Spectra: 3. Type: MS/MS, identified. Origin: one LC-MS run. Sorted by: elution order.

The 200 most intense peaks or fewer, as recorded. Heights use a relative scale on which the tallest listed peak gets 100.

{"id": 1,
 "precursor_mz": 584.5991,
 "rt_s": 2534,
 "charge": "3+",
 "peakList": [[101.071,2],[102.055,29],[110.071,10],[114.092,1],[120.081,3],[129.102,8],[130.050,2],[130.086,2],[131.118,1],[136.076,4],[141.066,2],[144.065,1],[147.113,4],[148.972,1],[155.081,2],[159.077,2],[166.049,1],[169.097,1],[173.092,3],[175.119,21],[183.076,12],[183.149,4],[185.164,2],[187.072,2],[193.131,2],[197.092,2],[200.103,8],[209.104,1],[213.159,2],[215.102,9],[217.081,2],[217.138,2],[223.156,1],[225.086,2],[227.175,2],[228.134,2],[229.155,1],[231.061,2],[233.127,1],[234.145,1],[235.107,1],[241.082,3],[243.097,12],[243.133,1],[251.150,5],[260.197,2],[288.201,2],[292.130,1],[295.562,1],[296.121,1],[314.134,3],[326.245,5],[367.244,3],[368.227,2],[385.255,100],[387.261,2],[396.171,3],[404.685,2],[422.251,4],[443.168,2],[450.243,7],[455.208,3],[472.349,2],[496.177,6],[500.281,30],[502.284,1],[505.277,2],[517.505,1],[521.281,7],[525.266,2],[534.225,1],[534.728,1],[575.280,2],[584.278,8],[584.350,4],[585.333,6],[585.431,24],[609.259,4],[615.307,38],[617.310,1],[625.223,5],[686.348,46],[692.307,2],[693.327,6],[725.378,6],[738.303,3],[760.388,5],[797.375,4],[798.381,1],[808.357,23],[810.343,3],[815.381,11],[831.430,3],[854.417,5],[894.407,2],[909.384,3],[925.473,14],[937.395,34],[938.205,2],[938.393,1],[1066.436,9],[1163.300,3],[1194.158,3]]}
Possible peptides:
- AQLHAGDDEEADDPIR | near certain
Chemical formula: C71H110N22O30
Bonds covered: 12 of 15
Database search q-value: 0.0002
Fragment ions: 101.071 Q immonium | 102.055 E immonium | 110.071 H immonium | 159.077 internal AD-CO | 175.119 y1 | 183.076 b2-NH3 | 187.072 internal AD | 193.131 y3^2 | 200.103 b2 | 209.104 internal HA | 223.156 internal LH-CO | 231.061 internal DD | 251.150 internal LH | 288.201 y2 | 367.244 y3-H2O | 368.227 y3-NH3 | 385.255 y3 | 396.171 b8-NH3^2 | 404.685 b8^2 | 422.251 a4 | 450.243 b4 | 500.281 y4 | 521.281 b5 | 615.307 y5 | 686.348 y6 | 693.327 b7 | 797.375 y7-H2O | 798.381 y7-H2O 13C | 808.357 b8 | 815.381 y7 | 937.395 b9 | 938.393 b9 13C | 1066.436 b10

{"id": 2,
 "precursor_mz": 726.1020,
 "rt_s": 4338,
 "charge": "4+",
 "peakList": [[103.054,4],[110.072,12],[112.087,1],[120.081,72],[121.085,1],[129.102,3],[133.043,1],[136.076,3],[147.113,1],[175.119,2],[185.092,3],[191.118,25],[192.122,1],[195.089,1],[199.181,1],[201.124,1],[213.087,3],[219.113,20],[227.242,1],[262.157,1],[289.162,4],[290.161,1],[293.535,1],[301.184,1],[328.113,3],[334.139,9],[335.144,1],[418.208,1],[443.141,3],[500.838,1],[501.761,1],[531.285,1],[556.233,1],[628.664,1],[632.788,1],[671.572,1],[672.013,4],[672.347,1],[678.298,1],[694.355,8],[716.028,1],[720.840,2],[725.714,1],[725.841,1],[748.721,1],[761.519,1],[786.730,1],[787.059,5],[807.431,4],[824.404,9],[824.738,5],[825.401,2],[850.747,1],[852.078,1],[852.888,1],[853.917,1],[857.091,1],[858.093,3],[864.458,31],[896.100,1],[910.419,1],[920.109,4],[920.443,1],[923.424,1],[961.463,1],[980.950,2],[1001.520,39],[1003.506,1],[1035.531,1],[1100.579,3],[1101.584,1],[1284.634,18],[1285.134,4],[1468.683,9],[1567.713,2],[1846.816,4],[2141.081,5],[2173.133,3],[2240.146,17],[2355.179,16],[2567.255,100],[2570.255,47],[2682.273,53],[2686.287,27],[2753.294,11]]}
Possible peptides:
- FADPDDVEERPVTGC(cam)LVHGLYIEGGR | very likely
Chemical formula: C126H193N35O42S
Bonds covered: 13 of 25
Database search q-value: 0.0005
Fragment ions: 110.072 H immonium | 112.087 R-NH3 immonium | 120.081 F immonium | 121.085 F immonium 13C | 133.043 C(cam) immonium | 136.076 Y immonium | 175.119 y1 | 185.092 internal DP-CO | 191.118 a2 | 192.122 a2 13C | 195.089 internal HG | 201.124 internal VT | 213.087 internal DP | 219.113 b2 | 289.162 y3 | 328.113 internal DPD | 334.139 b3 | 335.144 b3 13C | 418.208 y4 | 443.141 internal DPDD | 531.285 y5 | 628.664 y17^3 | 671.572 y24^4 | 694.355 y6 | 807.431 y7 | 824.404 y22^3 | 824.738 y22^3 13C | 864.458 y8 | 1001.520 y9 | 1100.579 y10 | 1101.584 y10 13C | 1284.634 y23^2 | 1285.134 y23^2 13C

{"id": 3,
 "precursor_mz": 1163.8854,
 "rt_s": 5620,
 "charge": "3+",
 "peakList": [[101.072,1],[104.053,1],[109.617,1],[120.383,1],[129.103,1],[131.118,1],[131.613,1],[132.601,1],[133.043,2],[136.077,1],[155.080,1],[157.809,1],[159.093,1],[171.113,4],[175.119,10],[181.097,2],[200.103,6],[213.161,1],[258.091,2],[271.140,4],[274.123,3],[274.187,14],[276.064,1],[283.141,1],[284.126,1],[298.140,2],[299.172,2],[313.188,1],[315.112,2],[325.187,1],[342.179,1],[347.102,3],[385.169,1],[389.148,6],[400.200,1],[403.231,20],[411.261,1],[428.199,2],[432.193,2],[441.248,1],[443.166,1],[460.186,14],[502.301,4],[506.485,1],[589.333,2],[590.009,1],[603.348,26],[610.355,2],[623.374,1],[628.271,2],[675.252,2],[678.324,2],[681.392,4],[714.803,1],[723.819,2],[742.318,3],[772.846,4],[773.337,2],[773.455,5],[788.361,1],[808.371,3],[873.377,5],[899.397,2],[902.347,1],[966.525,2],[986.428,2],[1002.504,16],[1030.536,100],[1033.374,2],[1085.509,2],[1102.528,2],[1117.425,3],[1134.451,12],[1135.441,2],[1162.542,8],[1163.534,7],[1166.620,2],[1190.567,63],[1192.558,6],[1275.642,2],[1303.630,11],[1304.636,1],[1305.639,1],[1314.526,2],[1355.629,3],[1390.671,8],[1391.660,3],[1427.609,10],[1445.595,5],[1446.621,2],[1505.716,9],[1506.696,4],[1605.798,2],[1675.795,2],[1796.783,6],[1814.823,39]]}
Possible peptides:
- LC(cam)DAPANC(cam)MTPTIVAQAAVDSLC(cam)PC(cam)GITVEVR | near certain
Chemical formula: C144H241N41O49S5
Bonds covered: 20 of 31
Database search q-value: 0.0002
Fragment ions: 101.072 Q immonium | 104.053 M immonium | 133.043 C(cam) immonium | 171.113 internal VA | 175.119 y1 | 200.103 internal AQ | 213.161 internal IV | 258.091 internal C(cam)P | 271.140 internal AQA | 274.123 b2 | 274.187 y2 | 276.064 internal C(cam)D | 283.141 internal PAN | 284.126 internal DAP | 299.172 internal VAQ | 315.112 internal PC(cam)G | 342.179 internal AQAA | 347.102 internal C(cam)DA | 389.148 b3 | 403.231 y3 | 411.261 internal PTIV | 428.199 internal PC(cam)GI | 432.193 a4 | 460.186 b4 | 502.301 y4 | 603.348 y5 | 610.355 internal PTIVAQ | 628.271 b6 | 742.318 b7 | 773.455 y7 | 902.347 b8 | 1030.536 y9 | 1033.374 b9 | 1117.425 b10-NH3 | 1134.451 b10 | 1190.567 y10 | 1303.630 y11 | 1304.636 y11 13C | 1305.639 y11 13C2 | 1314.526 b12-H2O | 1390.671 y12 | 1427.609 b13-H2O | 1505.716 y13 | 1675.795 y15 | 1796.783 b17-H2O | 1814.823 b17

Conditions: The sample was obtained from Drosophila melanogaster. Sample details: strain: w1118; material: sperm from seminal vesicles; time: 7 days old; medium: cornmeal medium. Protein cleavage by trypsin. The experiment used Q Exactive as its mass spectrometer.